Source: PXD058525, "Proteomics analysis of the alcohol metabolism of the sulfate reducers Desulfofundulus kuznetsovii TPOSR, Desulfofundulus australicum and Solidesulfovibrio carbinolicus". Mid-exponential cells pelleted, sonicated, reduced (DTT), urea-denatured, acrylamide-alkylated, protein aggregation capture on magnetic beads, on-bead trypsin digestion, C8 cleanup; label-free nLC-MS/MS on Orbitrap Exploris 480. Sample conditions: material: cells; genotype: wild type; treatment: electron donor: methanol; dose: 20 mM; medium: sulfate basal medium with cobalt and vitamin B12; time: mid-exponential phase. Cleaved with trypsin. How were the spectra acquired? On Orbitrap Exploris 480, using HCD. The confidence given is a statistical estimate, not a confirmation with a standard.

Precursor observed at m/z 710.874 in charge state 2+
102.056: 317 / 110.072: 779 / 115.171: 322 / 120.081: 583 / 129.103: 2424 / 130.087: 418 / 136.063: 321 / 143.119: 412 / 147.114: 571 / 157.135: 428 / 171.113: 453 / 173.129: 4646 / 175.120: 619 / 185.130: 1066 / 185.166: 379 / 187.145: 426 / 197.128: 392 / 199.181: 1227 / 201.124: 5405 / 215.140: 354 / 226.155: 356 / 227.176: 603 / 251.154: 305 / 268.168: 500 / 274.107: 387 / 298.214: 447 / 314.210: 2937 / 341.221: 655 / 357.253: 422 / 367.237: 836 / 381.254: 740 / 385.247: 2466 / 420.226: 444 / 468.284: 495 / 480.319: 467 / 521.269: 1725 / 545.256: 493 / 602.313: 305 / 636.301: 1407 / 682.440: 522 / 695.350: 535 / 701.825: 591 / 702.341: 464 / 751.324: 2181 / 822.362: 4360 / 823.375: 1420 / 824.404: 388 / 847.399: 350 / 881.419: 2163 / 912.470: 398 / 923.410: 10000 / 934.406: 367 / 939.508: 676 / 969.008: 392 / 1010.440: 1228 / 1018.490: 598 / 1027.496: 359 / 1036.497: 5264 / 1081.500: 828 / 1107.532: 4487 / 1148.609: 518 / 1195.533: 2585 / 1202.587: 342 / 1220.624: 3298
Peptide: TVLALTADDTASSR (confident, 99%)
PTMs: none; Elemental formula: C58H101N17O24; Calculated mass: 1419.7205 Da
Peak assignments:
* 157.135 = int. LA-CO
* 173.129 = a2+
* 175.120 = y1+
* 185.130 = int. LA
* 187.145 = int. LT-CO
* 197.128 = int. LT-H2O
* 201.124 = b2+
* 215.140 = int. LT
* 298.214 = int. LAL
* 314.210 = b3+
* 357.253 = a4+
* 367.237 = b4-H2O+
* 385.247 = b4+
* 420.226 = y4+
* 480.319 = b5-H2O+
* 521.269 = y5+
* 636.301 = y6+
* 751.324 = y7+
* 822.362 = y8+
* 923.410 = y9+
* 1018.490 = y10-H2O+
* 1036.497 = y10+
* 1107.532 = y11+
* 1220.624 = y12+